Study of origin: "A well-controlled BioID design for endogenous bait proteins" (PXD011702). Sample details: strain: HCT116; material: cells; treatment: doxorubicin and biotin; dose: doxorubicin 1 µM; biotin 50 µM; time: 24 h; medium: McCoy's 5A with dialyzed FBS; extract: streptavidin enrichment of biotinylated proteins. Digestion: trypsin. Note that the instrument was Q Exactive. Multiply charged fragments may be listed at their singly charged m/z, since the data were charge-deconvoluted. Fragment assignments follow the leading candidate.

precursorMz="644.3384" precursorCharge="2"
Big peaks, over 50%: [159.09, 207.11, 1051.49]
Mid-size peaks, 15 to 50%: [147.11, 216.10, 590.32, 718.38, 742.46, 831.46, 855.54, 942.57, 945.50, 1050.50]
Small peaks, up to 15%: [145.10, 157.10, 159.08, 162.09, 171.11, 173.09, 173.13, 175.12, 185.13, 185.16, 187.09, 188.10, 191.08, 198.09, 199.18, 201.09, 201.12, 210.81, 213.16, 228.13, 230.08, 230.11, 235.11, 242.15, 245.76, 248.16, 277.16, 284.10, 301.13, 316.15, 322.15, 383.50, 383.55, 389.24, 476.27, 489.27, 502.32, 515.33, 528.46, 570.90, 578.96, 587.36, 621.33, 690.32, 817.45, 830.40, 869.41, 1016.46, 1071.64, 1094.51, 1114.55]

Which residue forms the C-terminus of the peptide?
K (lysine).

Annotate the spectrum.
{"147.11": "y1 +K", "248.16": "y2 +T", "476.27": "y4 +EV", "590.32": "y5 +N", "718.38": "y6 +Q", "831.46": "y7 +L", "945.50": "y8 +N", "157.10": "b2 +GV", "1114.55": "y9-NH3", "159.09": "immonium W"}

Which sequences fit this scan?
GVWNLQNEVTK (prob. 99%)

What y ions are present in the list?
y1, y2, y4, y5, y6, y7 and y8.